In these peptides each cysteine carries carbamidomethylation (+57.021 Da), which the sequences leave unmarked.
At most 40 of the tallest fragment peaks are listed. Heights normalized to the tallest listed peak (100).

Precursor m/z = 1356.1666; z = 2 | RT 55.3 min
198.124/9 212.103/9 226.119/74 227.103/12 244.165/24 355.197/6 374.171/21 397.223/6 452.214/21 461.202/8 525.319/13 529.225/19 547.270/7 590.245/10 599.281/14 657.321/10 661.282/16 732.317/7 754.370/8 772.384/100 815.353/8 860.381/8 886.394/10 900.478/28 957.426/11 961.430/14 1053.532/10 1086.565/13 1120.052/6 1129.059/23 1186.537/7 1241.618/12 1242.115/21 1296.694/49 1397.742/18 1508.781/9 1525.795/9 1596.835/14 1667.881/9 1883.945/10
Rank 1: [Carbamyl]-SVPQPEFSEAAQTPLWKPQSSEPK (0.99)
Formula: C121H183N31O40
Calculated mass: 2710.3239 Da
Bond coverage: 13 of 23
Protein: PML-RARA-regulated adapter molecule 1 (PRAM1, Q96QH2)
Residues: 240-263
Neutral mass: 2710.319 Da
Ions assigned: 198.124 is int PQ-CO, 212.103 is b2-H2O, 226.119 is int PQ, 227.103 is int PE, 244.165 is y2, 355.197 is y3-H2O, 374.171 is int PEF, 397.223 is int PLW, 452.214 is int PQPE, 461.202 is int PEFS, 525.319 is int PLWK, 529.225 is int PQSSE, 547.270 is y5, 590.245 is int PEFSE, 599.281 is int PQPEF, 657.321 is y6-H2O, 661.282 is int PEFSEA, 754.370 is y7-H2O, 772.384 is y7, 900.478 is y8, 1086.565 is y9, 1120.052 is y20-H2O^2, 1129.059 is y20^2, 1186.537 is b11, 1241.618 is y22^2, 1242.115 is y22^2 isotope, 1296.694 is y11, 1397.742 is y12, 1508.781 is y13-NH3, 1525.795 is y13, 1596.835 is y14, 1667.881 is y15, 1883.945 is y17

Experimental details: Sampled organism(s): Homo sapiens. Conditions of this sample: clinical group: histologically normal; time: adult; material: monocytes; extract: basic reversed-phase peptide fractionation; method: basic reversed-phase fractionation, LTQ Orbitrap Elite; fraction: 12. For digestion, trypsin was used. How were the ions fragmented? By HCD.